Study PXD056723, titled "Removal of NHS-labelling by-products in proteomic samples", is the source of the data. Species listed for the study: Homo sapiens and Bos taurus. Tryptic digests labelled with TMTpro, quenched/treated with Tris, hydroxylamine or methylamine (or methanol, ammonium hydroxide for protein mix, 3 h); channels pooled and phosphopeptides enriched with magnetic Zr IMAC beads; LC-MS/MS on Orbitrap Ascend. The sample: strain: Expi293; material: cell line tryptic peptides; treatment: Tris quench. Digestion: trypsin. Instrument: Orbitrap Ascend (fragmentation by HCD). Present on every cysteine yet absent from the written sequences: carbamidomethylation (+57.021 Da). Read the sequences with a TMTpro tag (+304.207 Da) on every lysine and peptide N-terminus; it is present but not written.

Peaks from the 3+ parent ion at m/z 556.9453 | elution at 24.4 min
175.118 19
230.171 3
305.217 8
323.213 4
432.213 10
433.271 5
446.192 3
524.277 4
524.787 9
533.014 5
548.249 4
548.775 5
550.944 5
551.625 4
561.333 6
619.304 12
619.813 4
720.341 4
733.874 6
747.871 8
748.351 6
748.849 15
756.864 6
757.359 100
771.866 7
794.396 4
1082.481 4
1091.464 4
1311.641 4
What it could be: {"QQFNSGRDQER": "90%"}
Elemental formula: C62[13C]7H110N22[15N]2O24
Calculated monoisotopic mass: 1667.8300 Da
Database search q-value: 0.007
Fragment annotation:
175.118  y1
432.213  y3
433.271  b1
550.944  p-H2O+++
561.333  b2
619.304  b8++
747.871  b10++
1091.464  y9-NH3